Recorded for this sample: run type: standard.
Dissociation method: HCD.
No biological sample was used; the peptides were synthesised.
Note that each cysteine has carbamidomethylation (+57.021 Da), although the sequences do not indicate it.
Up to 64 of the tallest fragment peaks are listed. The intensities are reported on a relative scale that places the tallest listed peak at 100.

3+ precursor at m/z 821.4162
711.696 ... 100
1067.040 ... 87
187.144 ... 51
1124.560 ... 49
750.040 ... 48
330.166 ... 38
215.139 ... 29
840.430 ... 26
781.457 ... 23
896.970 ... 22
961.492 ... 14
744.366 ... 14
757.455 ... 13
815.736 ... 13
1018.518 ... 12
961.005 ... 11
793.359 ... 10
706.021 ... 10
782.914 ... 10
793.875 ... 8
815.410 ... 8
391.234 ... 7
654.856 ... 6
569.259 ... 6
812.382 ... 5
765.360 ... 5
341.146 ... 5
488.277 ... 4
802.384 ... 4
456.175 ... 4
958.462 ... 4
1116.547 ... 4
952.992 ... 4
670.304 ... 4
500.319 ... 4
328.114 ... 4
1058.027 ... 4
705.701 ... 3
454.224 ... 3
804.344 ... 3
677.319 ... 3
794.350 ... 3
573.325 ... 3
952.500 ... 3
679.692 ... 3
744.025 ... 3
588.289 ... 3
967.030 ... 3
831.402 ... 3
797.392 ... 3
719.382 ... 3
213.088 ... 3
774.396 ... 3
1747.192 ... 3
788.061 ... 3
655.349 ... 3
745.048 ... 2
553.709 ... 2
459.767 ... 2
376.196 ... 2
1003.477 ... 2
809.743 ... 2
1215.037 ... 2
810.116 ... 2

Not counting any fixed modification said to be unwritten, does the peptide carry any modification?
No modifications to list.

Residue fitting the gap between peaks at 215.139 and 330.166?
The observed gap, 115.027, agrees with the residue mass of aspartate (D), 115.027.

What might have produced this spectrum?
TLDPDQLDQQYAVGHPPSPGKAK [firm, 99%]

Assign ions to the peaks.
500.32 y5 | 781.46 y8 | 391.23 y8(2+) | 488.28 y10(2+) | 573.33 y12(2+) | 654.86 y13(2+) | 782.91 y15(2+) | 840.43 y16(2+) | 896.97 y17(2+) | 961.01 y18(2+) | 1018.52 y19(2+) | 1067.04 y20(2+) | 711.70 y20(3+) | 1124.56 y21(2+) | 750.04 y21(3+) | 215.14 b2 | 330.17 b3 | 670.30 b6 | 774.40 y15-NH3(2+) | 1058.03 y20-H2O(2+) | 187.14 a2 | 815.41 precursor-H2O(3+) | 815.74 precursor-NH3(3+) | 213.09 int. DP | 328.11 int. DPD | 341.15 int. PDQ | 456.18 int. DPDQ | 569.26 int. PDQLD